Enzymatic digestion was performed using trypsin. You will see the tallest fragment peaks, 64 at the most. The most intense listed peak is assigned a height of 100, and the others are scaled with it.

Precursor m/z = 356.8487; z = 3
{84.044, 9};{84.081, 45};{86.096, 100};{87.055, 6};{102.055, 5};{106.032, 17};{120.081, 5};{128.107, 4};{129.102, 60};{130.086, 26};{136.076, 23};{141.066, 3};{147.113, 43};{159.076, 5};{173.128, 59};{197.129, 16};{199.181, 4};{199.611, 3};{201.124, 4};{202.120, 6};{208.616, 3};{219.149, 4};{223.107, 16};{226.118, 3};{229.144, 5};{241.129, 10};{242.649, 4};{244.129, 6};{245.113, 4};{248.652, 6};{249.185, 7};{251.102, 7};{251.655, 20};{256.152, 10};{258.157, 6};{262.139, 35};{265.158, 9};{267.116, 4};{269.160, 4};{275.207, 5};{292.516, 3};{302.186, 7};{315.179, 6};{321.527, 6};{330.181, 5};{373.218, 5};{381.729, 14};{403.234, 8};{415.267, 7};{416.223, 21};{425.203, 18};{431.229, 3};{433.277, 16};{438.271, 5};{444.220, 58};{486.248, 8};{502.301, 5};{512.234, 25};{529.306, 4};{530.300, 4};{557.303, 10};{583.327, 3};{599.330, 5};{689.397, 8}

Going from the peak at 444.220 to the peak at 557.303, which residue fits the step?
The spacing comes out at 113.083. That corresponds to leucine or isoleucine (L/I), residue mass 113.084.

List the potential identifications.
1) TRGELSYDK - 99%

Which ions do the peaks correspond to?
84.044,immonium E-H2O
84.081,immonium K-NH3
86.096,immonium L/I
102.055,immonium E
129.102,y(1)-H2O+
130.086,y(1)-NH3+
136.076,immonium Y
147.113,y(1)+
173.128,internal LS-CO
201.124,internal LS
223.107,internal SY-CO
241.129,b(2)-NH3+
244.129,y(2)-H2O+
245.113,y(2)-NH3+
251.102,internal SY
258.157,b(2)+
262.139,y(2)+
315.179,b(3)+
416.223,a(4)+
425.203,y(3)+
444.220,b(4)+
512.234,y(4)+
529.306,a(5)+
557.303,b(5)+